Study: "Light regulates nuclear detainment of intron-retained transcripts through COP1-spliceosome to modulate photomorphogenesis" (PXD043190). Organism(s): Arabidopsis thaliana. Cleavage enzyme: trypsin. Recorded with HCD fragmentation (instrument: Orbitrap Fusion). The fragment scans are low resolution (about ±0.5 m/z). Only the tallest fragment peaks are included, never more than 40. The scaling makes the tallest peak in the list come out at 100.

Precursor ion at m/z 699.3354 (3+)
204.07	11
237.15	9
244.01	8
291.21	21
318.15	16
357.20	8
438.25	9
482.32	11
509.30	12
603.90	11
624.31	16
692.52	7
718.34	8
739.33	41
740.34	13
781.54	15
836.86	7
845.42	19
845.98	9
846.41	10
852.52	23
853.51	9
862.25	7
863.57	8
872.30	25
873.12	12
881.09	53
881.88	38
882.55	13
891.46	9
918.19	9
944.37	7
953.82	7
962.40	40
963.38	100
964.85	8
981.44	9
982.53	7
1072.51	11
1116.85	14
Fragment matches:
- 881.09: y16(2+)
- 739.33: y7
- 962.40: y17(2+)
- 852.52: y8
- 291.21: y3
- 845.42: y15(2+)
- 624.31: y6
- 318.15: b3-18
- 740.34: y7+i
- 509.30: y5
- 603.90: y11(2+)
- 204.07: y2
- 853.51: y8+i
- 438.25: y4
- 692.52: b6
Candidate: ATYAERPTPEQIDDAFSGK
Conf.: firm
Elemental formula: C91H138N24O33
Theoretical neutral mass: 2094.9858 Da
Precursor mass error: -0.7 ppm
Matched intensity: 45%
Cleavages seen: 12 of 18
Precursor neutral mass: 2094.984 Da
Peptide ends: one end was not made by the enzyme